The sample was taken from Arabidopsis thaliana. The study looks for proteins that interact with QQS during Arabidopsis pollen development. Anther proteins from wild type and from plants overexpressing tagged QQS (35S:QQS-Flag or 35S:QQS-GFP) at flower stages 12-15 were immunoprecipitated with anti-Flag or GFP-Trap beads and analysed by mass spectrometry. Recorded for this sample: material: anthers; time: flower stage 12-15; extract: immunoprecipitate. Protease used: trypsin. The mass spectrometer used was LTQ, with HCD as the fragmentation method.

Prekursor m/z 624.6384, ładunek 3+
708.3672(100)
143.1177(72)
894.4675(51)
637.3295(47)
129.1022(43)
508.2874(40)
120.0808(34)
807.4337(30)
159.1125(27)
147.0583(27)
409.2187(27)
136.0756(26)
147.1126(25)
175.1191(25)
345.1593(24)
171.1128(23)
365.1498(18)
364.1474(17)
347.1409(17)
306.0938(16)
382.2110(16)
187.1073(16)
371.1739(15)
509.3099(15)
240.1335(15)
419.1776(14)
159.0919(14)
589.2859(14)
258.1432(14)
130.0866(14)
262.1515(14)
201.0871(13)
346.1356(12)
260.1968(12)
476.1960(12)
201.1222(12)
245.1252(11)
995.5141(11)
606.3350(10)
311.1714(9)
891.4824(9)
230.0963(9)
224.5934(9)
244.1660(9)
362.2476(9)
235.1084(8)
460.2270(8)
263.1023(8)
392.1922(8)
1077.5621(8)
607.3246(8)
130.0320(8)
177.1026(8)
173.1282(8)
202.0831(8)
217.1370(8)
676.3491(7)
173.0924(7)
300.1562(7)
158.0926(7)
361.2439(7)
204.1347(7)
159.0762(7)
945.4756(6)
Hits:
1. AVC[+71.0371]MISNSTSVAEVFSR 90%
Mods: propionamide on C3
Elemental formula: C78H130N22O27S2
Matched intensity: 63%
Backbone bonds with an ion: 13 of 16
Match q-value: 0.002
Measured neutral mass: 1870.893 Da
Stretches of unproven order: A1-V2, S6-S8
Assigned peaks:
708.3672(100) "y6"
143.1177(72) "a2"
894.4675(51) "y8"
637.3295(47) "y5"
129.1022(43) "?"
508.2874(40) "y4"
120.0808(34) "immonium F"
807.4337(30) "y7"
159.1125(27) "int SV-CO"
147.0583(27) "?"
409.2187(27) "y3"
136.0756(26) "?"
147.1126(25) "?"
175.1191(25) "y1"
345.1593(24) "b3"
171.1128(23) "b2"
365.1498(18) "?"
364.1474(17) "?"
347.1409(17) "?"
306.0938(16) "int C[+71.0371]M"
382.2110(16) "?"
187.1073(16) "int SV"
371.1739(15) "?"
509.3099(15) "?"
240.1335(15) "int SVA-H2O"
419.1776(14) "int C[+71.0371]MI"
159.0919(14) "?"
589.2859(14) "b5"
258.1432(14) "int SVA"
130.0866(14) "?"
262.1515(14) "y2"
201.0871(13) "int AE"
346.1356(12) "?"
260.1968(12) "?"
476.1960(12) "b4"
201.1222(12) "int IS"
245.1252(11) "y2-NH3"
995.5141(11) "y9"
606.3350(10) "?"
311.1714(9) "?"
891.4824(9) "?"
230.0963(9) "?"
224.5934(9) "?"
244.1660(9) "?"
362.2476(9) "?"
235.1084(8) "int FS"
460.2270(8) "?"
263.1023(8) "?"
392.1922(8) "y3-NH3"
1077.5621(8) "?"
607.3246(8) "?"
130.0320(8) "?"
177.1026(8) "?"
173.1282(8) "int IS-CO"
202.0831(8) "int SN"
217.1370(8) "?"
676.3491(7) "?"
173.0924(7) "int AE-CO"
300.1562(7) "int VAE"
158.0926(7) "y1-NH3"
361.2439(7) "?"
204.1347(7) "?"
159.0762(7) "?"
945.4756(6) "?"